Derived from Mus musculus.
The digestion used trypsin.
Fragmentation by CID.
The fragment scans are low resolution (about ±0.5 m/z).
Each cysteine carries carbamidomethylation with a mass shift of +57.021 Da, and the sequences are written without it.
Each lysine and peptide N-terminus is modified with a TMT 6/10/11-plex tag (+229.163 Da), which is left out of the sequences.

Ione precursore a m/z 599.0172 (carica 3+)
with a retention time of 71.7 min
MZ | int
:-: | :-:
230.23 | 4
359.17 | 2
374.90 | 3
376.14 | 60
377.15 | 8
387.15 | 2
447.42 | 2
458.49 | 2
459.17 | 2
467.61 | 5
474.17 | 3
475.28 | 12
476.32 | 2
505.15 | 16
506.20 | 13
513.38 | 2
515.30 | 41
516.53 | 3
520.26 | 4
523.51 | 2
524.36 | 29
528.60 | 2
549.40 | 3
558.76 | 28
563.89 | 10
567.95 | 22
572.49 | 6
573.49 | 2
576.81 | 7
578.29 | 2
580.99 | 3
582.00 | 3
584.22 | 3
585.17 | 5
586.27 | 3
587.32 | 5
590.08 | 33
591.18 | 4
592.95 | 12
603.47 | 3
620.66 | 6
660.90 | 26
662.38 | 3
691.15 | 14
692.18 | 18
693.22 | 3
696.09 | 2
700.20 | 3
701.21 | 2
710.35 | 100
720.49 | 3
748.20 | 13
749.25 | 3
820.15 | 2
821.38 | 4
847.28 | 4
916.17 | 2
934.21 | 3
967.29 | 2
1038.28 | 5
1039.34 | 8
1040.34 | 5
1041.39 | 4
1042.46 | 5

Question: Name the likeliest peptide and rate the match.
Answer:
1. IQSAAFSISADVK [0.99]

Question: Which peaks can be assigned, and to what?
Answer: 376.14 y1, 377.15 y1 13C, 467.61 b7++, 475.28 y2, 476.32 y2 13C, 515.30 b8-H2O++, 524.36 b8++, 558.76 b9-H2O++, 567.95 b9++, 590.08 y3, 591.18 y3 13C, 592.95 prec-H2O+++, 660.90 b11++, 700.20 b5, 710.35 b12++, 748.20 y5, 749.25 y5 13C, 847.28 b6